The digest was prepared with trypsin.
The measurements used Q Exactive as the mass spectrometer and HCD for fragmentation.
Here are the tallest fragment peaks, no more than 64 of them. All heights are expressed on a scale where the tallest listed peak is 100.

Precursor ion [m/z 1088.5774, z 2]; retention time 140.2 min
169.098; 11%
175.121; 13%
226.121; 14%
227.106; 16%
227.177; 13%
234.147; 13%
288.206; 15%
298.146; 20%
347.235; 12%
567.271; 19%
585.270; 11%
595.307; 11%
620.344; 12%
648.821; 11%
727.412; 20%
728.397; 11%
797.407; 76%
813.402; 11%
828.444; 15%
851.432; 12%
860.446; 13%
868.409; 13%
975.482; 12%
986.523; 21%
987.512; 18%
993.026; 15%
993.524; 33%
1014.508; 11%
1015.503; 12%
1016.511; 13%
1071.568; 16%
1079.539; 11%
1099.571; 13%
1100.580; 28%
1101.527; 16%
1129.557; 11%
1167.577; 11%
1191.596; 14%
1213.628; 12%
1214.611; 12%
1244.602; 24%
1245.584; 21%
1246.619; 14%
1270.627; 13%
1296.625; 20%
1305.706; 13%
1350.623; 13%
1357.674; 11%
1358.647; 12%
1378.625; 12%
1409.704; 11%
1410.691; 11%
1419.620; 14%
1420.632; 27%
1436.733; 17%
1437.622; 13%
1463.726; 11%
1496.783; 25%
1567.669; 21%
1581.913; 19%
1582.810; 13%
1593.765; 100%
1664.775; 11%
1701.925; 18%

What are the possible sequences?
ILAC[Carbamidomethyl]HGTDSVLELFC[Carbamidomethyl]ILSK (firm, 99%)

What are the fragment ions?
| m/z | ion |
|---|---|
| 234.147 | y2+ |
| 347.235 | y3+ |
| 620.344 | y5+ |
| 975.482 | y17++ |
| 227.177 | b2+ |
| 595.307 | b5+ |
| 868.409 | b8+ |
| 1167.577 | b11+ |
| 1296.625 | b12+ |
| 648.821 | b12++ |
| 1409.704 | b13+ |
| 1015.503 | b18++ |
| 851.432 | y15-NH3++ |
| 1079.539 | precursor-H2O++ |

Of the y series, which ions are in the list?
y2, y3, y5 and y17.

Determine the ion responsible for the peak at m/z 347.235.
m/z 347.235 corresponds to y3+, i.e. the last 3 residues (LSK), charge 1+.

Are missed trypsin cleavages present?
No missed sites.